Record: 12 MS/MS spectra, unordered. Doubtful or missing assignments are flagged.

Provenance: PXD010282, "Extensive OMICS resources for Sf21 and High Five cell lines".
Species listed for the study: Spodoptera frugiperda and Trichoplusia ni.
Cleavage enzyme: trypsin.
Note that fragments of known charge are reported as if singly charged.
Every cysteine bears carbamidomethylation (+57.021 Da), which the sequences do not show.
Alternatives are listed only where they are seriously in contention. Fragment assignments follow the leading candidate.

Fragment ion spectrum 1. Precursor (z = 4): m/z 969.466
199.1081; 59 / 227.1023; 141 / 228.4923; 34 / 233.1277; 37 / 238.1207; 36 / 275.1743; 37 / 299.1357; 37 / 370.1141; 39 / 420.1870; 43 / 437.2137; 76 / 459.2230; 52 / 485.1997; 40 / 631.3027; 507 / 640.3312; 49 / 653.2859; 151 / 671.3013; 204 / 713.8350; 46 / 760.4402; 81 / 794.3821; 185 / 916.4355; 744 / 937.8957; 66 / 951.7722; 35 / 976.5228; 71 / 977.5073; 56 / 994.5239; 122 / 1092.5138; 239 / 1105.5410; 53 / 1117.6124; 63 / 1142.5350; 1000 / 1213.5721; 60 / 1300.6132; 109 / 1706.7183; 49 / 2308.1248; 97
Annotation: 275.17 (y2+), 631.30 (y6+), 916.44 (y9+), 1142.54 (y11+), 1213.57 (y12+), 1300.61 (y13+), 485.20 (b5+), 671.30 (b7+), 994.52 (b10+), 459.22 (y4-H2O+), 653.29 (b7-H2O+), 199.11 (internal TP), 227.10 (internal PE), 299.14 (internal PSN), 437.21 (internal PPGAN)
Peptide call: SNDPASVPLLPPGANPPYPSNPYASASAPEPSTPGSDQK (0.60); else none of these (0.40)

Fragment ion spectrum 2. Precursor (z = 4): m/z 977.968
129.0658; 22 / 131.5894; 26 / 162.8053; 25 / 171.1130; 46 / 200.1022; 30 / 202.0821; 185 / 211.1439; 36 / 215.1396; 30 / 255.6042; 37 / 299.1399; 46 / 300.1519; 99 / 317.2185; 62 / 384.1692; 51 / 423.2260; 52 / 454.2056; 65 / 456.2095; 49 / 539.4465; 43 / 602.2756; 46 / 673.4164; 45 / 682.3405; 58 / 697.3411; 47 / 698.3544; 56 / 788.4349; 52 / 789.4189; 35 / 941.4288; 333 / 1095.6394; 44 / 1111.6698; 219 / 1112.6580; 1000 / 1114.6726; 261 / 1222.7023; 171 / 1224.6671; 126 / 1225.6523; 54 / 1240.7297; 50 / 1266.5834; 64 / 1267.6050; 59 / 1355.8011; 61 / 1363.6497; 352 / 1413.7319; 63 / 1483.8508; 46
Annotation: 200.10 (y3++), 941.43 (y8+), 1266.58 (y11+), 1363.65 (y12+), 202.08 (b2+), 602.28 (b6+), 456.21 (b5-NH3+), 697.34 (b7-H2O+), 454.21 (internal NTTH)
Peptide call: SNVATEITSQTELSSLPIETSDQNPPEVPENTTHDK (0.60); else none of these (0.40)

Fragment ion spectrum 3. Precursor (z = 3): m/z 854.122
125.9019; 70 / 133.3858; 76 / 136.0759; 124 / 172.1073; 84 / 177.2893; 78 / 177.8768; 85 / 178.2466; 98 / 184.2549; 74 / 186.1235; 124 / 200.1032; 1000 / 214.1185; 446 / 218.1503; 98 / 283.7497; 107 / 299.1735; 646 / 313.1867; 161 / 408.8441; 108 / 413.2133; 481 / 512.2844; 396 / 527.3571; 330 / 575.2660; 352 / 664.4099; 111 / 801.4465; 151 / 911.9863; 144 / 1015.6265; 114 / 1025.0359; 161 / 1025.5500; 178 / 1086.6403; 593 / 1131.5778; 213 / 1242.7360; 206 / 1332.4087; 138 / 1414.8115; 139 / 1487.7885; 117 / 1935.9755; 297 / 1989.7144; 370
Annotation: no assignments
Peptide call: not identified

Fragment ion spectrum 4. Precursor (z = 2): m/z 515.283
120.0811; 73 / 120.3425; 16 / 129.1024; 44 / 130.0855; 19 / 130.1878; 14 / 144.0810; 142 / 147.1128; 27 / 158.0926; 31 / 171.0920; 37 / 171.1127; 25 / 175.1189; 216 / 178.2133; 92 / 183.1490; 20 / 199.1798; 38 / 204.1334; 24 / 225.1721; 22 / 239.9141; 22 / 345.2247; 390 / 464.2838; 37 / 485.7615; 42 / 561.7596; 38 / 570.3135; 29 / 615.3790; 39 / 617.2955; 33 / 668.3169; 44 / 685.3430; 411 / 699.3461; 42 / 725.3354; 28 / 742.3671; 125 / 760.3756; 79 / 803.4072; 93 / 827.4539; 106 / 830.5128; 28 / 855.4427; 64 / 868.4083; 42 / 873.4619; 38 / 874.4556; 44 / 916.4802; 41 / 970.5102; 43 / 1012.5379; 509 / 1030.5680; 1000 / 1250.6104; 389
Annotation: 175.12 (y1+), 345.22 (y3+), 760.38 (y6+), 873.46 (y7+), 570.31 (b4+), 685.34 (b5+), 742.37 (b6+), 855.44 (b7+), 158.09 (y1-NH3+), 668.32 (b5-NH3+), 725.34 (b6-NH3+), 827.45 (a7+)
Peptide call: RIWNDGIR (0.95)

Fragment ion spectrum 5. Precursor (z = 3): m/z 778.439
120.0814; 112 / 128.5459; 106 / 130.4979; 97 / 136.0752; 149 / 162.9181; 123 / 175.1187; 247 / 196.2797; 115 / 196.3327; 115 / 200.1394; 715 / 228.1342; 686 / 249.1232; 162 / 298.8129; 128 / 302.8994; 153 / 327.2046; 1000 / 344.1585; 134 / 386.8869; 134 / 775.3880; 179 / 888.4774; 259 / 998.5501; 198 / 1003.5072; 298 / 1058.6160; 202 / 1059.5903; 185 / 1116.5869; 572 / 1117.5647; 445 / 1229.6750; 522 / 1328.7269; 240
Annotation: no assignments
Peptide call: no reliable match

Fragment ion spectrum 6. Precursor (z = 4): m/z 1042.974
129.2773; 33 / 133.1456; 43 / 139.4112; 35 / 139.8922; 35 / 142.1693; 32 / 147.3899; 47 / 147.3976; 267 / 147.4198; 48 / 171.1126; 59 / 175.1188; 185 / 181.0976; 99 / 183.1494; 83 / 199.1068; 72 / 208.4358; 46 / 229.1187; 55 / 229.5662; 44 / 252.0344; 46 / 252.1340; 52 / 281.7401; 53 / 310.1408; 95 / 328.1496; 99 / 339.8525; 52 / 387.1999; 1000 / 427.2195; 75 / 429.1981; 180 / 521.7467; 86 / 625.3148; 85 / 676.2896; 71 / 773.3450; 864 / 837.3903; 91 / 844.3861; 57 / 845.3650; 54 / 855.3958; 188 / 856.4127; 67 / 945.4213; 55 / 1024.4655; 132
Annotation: no assignments
Peptide call: unidentified

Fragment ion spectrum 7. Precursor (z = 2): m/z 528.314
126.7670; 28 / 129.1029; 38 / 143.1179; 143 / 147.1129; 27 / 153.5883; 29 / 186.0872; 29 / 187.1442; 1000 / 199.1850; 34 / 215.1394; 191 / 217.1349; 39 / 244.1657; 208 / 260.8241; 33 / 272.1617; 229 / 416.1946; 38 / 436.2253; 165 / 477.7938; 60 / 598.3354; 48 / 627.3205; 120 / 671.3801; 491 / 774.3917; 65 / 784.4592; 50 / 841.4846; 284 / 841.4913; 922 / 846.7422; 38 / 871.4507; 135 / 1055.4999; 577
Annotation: 147.11 (y1+), 244.17 (y2+), 671.38 (y6+), 784.46 (y7+), 841.49 (y8+), 477.79 (y9++), 215.14 (b2+), 272.16 (b3+), 129.10 (y1-H2O+), 187.14 (a2+)
Peptide call: TLGIGNQKPK (0.95)

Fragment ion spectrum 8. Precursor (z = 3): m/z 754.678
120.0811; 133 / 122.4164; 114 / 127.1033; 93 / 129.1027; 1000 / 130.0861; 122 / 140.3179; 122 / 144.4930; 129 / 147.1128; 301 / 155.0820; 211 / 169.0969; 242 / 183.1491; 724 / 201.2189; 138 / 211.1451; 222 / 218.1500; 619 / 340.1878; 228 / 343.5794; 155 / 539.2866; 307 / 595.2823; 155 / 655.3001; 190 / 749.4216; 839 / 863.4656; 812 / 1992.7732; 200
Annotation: no assignments
Peptide call: unassigned

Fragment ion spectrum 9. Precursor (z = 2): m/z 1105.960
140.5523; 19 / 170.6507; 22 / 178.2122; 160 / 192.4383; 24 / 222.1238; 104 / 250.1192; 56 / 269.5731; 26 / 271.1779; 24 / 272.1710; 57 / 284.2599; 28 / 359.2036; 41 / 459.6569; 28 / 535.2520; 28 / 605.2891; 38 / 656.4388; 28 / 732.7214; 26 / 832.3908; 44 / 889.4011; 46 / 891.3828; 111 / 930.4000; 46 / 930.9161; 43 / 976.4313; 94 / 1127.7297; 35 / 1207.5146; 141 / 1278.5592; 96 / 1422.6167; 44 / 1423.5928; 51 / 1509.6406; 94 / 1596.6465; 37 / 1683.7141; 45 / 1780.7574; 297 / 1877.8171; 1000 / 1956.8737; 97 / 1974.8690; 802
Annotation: no assignments
Peptide call: not identified

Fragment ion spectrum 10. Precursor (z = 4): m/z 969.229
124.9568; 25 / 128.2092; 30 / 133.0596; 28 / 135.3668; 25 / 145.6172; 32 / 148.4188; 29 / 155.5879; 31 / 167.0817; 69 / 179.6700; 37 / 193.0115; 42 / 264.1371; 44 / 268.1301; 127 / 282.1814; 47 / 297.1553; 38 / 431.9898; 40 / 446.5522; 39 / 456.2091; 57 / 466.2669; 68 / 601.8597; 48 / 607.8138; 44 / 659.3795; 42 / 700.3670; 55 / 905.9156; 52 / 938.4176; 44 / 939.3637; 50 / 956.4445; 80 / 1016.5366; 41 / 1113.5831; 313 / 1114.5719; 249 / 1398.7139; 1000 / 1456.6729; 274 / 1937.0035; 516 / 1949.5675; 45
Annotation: 659.38 (y6+), 1016.54 (y9+), 1113.58 (y10+), 607.81 (y11++), 1398.71 (y13+), 1456.67 (b14+), 905.92 (b17++), 956.44 (b18++), 282.18 (internal PLA), 456.21 (internal TPQE), 466.27 (internal PSPLA)
Peptide call: VGNGPVDTREESNTPQETPSPLAVPSTPDLEVQTSPK (0.60); else none of these (0.40)

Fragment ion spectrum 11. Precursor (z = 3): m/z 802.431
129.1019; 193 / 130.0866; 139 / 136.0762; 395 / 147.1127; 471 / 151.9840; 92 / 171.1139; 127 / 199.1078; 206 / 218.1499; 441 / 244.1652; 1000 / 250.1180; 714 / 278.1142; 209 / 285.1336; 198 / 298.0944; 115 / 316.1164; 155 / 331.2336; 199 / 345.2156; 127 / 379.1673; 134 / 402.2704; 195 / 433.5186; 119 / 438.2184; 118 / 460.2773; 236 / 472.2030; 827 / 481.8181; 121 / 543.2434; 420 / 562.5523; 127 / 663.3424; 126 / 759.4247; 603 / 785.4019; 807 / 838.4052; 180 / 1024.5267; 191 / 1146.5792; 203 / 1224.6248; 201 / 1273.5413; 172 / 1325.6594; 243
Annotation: no assignments
Peptide call: no confident match

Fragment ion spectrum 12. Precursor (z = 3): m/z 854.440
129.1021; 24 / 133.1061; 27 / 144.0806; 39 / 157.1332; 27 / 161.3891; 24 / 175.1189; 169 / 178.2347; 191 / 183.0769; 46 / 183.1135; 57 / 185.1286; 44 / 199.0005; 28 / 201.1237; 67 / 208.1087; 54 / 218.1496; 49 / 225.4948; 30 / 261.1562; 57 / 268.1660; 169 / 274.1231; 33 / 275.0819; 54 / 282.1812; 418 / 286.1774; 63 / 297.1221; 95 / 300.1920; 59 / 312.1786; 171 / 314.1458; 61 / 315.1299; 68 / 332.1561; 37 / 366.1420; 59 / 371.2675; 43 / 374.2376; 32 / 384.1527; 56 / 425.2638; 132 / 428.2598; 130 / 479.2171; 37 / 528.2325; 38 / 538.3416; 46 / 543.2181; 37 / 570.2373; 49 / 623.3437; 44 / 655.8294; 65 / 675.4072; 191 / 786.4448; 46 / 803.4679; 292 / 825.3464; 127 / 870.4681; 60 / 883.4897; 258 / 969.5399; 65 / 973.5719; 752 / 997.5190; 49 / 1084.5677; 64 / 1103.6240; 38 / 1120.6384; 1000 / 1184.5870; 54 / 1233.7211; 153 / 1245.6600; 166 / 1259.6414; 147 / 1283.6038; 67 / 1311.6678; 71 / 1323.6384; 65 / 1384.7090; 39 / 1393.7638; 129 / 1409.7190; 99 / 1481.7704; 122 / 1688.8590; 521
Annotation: no assignments
Peptide call: none found